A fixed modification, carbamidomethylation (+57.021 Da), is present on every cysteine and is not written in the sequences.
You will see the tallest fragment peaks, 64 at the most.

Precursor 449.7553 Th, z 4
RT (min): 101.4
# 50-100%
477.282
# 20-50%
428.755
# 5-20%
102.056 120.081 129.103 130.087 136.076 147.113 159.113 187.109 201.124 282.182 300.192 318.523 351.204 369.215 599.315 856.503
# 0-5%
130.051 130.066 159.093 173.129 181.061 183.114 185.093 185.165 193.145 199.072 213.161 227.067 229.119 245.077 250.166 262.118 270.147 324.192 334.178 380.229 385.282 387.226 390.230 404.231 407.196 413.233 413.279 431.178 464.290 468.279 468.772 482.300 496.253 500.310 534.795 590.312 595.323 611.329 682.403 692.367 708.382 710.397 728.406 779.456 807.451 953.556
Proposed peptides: {"LSVISVEDPPQRTAGVK": "confident, 99%"}
Modified residues: none
Formula: C78H134N22O26
Calculated mass: 1794.9840 Da
Intensity explained: 77%
Cleavages seen: 10 of 16
Protein match: Electron transfer flavoprotein subunit beta (ETFB, P38117)
Location: 222-238
Observed mass: 1794.992 Da
Peaks accounted for: y9++ = 477.282, y8++ = 428.755, b3-H2O+ = 282.182, y1+ = 147.113, Imm-E = 102.056, y8+ = 856.503, y9+++ = 318.523, y1-H2O+ = 129.103, internal SV-CO = 159.113, b2+ = 201.124, y1-NH3+ = 130.087, b3+ = 300.192, internal SV = 187.109, y11++ = 599.315, y9-H2O++ = 468.279, y11-H2O++ = 590.312, b5-H2O+ = 482.300, y9-NH3++ = 468.772, internal ED-H2O = 227.067, a2+ = 173.129, y10++ = 534.795, internal VI-CO = 185.165, internal ED = 245.077, internal SVIS = 387.226, b5+ = 500.310, y7++ = 380.229, a4+ = 385.282, y9+ = 953.556, internal VI = 213.161, b2-H2O+ = 183.114, internal SVED = 431.178, y13++ = 692.367, b4+ = 413.279, internal PQRTAG = 611.329, internal VE = 229.119

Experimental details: The biological material was derived from Homo sapiens. Experimental condition: material: colorectal tissue, microdissected cells (FFPE); clinical group: adenoma. The proteins had been digested by trypsin. Peptides were fragmented with HCD.